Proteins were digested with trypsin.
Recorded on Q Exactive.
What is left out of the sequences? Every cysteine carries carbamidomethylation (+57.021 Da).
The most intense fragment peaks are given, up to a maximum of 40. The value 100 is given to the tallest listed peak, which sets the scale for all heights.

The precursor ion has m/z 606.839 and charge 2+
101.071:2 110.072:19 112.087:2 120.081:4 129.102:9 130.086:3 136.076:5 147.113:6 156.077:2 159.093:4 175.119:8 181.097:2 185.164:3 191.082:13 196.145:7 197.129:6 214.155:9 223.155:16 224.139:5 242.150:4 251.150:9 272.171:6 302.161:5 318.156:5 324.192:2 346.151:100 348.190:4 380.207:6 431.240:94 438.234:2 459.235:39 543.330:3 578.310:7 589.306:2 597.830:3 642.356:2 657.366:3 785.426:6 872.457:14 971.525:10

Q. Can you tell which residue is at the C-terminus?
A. The residue is arginine (R).

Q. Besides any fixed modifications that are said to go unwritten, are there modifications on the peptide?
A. Modifications to report: none.

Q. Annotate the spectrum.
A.
175.12  y1
543.33  y5
657.37  y6
785.43  y8
872.46  y9
971.53  y10
242.15  b2
224.14  b2-H2O
324.19  b3-NH3
101.07  a1
214.16  a2
597.83  prec-H2O 2+
112.09  imm. R-NH3

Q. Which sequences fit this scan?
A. QLVSGANGPTLR
Estimated probability: 99%

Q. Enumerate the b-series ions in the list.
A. b2.